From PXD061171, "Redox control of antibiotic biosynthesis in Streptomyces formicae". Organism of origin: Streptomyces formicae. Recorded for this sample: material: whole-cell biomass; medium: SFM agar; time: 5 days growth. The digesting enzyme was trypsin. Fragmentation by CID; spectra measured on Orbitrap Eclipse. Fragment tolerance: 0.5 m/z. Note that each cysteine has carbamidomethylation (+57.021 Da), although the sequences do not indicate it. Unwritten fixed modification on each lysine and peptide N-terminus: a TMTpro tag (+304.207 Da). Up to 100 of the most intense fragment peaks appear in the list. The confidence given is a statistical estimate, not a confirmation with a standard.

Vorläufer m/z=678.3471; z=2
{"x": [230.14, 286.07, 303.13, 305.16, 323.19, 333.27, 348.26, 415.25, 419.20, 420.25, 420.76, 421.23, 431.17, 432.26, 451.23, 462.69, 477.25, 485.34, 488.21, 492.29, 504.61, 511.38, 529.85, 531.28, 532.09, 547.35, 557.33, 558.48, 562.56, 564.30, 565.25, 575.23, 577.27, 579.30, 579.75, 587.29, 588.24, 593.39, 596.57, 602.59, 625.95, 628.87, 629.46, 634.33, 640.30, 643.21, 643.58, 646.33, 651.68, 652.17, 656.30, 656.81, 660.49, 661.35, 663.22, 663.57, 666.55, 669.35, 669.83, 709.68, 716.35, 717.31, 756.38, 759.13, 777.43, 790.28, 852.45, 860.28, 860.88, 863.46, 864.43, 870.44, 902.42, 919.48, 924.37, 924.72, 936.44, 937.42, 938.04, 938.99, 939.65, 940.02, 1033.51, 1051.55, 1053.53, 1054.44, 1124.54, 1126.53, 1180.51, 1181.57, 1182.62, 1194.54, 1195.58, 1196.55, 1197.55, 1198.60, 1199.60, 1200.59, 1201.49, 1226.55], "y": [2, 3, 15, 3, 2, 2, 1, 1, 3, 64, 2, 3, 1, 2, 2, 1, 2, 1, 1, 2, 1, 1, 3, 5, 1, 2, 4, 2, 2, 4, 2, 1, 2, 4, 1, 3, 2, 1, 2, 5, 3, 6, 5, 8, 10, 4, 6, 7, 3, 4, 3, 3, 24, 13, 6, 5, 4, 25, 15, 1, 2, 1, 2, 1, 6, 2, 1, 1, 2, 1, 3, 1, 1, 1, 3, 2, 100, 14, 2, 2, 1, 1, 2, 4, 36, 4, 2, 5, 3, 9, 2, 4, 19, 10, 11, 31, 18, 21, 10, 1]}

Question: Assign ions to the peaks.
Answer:
286.07	y2-NH3
303.13	y2
420.25	b1
564.30	b3
579.30	y4
663.22	b4
669.35	prec-H2O++
777.43	b5
924.37	b6
936.44	y8
937.42	y8 isotope
1053.53	b7
1054.44	b7 isotope
1181.57	b8
1182.62	b8 isotope

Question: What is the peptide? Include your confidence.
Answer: DGSVNFEQR
Confidence: 99%

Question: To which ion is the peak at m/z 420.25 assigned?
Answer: For m/z 420.25, the assignment is b1: the first residue (D), charge 1+.